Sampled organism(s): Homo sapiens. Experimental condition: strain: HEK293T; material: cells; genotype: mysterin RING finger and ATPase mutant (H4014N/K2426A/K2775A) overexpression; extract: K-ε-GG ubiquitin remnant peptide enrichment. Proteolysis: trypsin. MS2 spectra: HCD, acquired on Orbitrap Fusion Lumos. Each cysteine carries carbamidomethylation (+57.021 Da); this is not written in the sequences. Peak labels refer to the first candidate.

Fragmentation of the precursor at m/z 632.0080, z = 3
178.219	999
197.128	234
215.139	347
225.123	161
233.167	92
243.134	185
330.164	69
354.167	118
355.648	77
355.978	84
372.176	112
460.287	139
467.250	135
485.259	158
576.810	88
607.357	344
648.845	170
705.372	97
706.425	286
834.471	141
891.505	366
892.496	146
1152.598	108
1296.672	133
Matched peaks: 215.139 = a2, 225.123 = b2-H2O, 243.134 = b2, 354.167 = b3-H2O, 372.176 = b3, 460.287 = y3, 467.250 = b4-H2O, 485.259 = b4, 576.810 = y10 2+, 607.357 = y4, 648.845 = y12 2+, 705.372 = y13 2+, 706.425 = y5, 834.471 = y6, 891.505 = y7, 1296.672 = y12
Proposed sequence: EIELIGSGGFGQVFK(gg)AK
P(correct): 0.99
PTMs: a diglycine remnant of ubiquitin on K15; Mass error: +1.3 ppm; Cleavages seen: 10 of 16; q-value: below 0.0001; Neutral mass: 1893.002 Da